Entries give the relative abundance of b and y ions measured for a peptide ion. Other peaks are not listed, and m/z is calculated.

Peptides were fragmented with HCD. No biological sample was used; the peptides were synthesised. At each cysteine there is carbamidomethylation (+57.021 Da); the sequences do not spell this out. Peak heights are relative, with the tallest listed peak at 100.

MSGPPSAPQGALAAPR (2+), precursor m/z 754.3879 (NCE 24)
175.119 3 y1
272.172 19 y2
276.101 2 b3
343.209 11 y3
373.154 4 b4
414.246 7 y4
527.330 6 y5
557.239 4 b6
616.841 97 y13²⁺
628.276 31 b7
645.352 65 y14²⁺
655.389 9 y7
688.868 11 y15²⁺
880.500 100 y9
951.537 17 y10
1038.569 12 y11
1094.530 3 b12
1135.622 35 y12
1165.567 5 b13
1236.604 10 b14
1289.696 4 y14

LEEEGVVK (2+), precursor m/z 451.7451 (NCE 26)
147.113 6 y1
243.134 40 b2
246.181 12 y2
345.250 1 y3
372.177 3 b3
395.203 1 y7²⁺
402.271 10 y4
501.219 1 b4
531.314 13 y5
558.241 1 b5
657.309 1 b6
660.356 100 y6
789.399 61 y7

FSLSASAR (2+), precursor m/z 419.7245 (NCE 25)
175.119 3 y1
235.108 35 b2
246.132 1 y5²⁺
246.156 1 y2
302.674 7 y6²⁺
333.188 9 y3
346.190 1 y7²⁺
348.192 1 b3
404.225 28 y4
435.224 2 b4
491.257 100 y5
506.261 1 b5
604.341 96 y6
691.373 57 y7

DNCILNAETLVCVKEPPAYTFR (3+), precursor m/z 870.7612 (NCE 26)
175.119 6 y1
230.077 8 b2
390.108 43 b3
426.224 4 y7²⁺
503.192 15 b4
554.793 3 y9²⁺
616.276 9 b5
684.342 14 y11²⁺
730.319 1 b6
733.877 6 y12²⁺
790.419 3 y13²⁺
801.356 3 b7
840.943 17 y14²⁺
851.441 23 y7
905.464 30 y15²⁺
940.982 35 y16²⁺
980.484 6 y8
998.004 73 y17²⁺
1054.546 100 y18²⁺
1108.579 5 y9
1111.088 27 y19²⁺
1191.103 10 y20²⁺
1367.678 2 y11

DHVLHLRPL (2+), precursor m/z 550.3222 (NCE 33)
132.102 3 y1
229.155 10 y2
253.093 100 b2
352.162 48 b3
385.256 9 y3
436.248 5 b7²⁺
465.246 11 b4
492.809 19 y8²⁺
498.340 20 y4
635.399 53 y5
748.483 93 y6
847.551 57 y7

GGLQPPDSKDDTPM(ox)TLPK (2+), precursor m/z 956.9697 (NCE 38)
147.113 13 y1
228.134 42 b3
244.166 100 y2
356.193 8 b4
357.250 11 y3
453.246 5 b5
458.297 2 y4
702.385 9 y6
730.851 5 y13²⁺
779.377 21 y14²⁺
803.433 8 y7
918.460 3 y8
1033.487 5 y9
1161.582 2 y10
1557.746 2 y14

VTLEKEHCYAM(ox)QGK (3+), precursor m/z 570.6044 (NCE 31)
147.113 15 y1
201.123 46 b2
204.134 10 y2
437.183 6 y7²⁺
479.228 4 y4
499.242 4 b8²⁺
550.265 16 y5
634.282 30 y10²⁺
689.810 9 b11²⁺
698.803 40 y11²⁺
713.329 15 y6
755.345 100 y12²⁺
805.869 76 y13²⁺
873.359 7 y7

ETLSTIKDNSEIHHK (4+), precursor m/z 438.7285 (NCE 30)
147.113 42 y1
267.661 13 y4²⁺
284.172 60 y2
375.698 6 y6²⁺
407.551 6 y10³⁺
421.231 49 y3
432.720 6 y7²⁺
441.233 28 y11³⁺
470.244 100 y12³⁺
490.233 21 y8²⁺
534.315 37 y4
545.275 43 b10²⁺
554.281 96 y9²⁺
610.823 56 y10²⁺
661.347 28 y11²⁺
663.357 14 y5
704.863 57 y12²⁺
750.389 5 y6
864.432 6 y7
979.459 28 y8

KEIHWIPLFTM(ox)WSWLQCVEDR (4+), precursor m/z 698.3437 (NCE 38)
170.101 4 b4³⁺
175.119 71 y1
258.145 4 b2
290.146 37 y2
347.687 21 b5²⁺
371.229 6 b3
404.229 13 b6²⁺
419.188 36 y3
452.756 13 b7²⁺
508.288 44 b4
509.298 25 b8²⁺
518.257 36 y4
582.832 11 b9²⁺
633.356 14 b10²⁺
678.288 80 y5
694.367 41 b5
706.873 12 b11²⁺
806.346 100 y6
843.429 8 b13²⁺
919.430 77 y7
1017.588 8 b8
1105.510 46 y8
1164.656 11 b9
1192.542 18 y9

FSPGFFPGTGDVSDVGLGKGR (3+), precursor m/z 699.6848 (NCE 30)
175.119 1 y1
209.132 1 y4²⁺
232.140 3 y2
235.108 6 b2
265.674 1 y5²⁺
294.185 4 y6²⁺
343.719 6 y7²⁺
360.235 1 y3
389.182 2 b4
401.233 2 y8²⁺
417.257 8 y4
444.749 3 y9²⁺
494.283 3 y10²⁺
530.341 3 y5
536.250 3 b5
551.796 1 y11²⁺
580.307 2 y12²⁺
587.362 15 y6
630.831 3 y13²⁺
659.341 7 y14²⁺
683.319 2 b6
686.431 7 y7
707.868 100 y15²⁺
781.402 23 y16²⁺
801.458 4 y8
854.936 3 y17²⁺
883.447 5 y18²⁺
888.490 9 y9
931.973 8 y19²⁺
933.457 1 b19²⁺
987.558 4 y10
1159.607 2 y12
1260.654 1 y13
1317.676 2 y14
1414.729 4 y15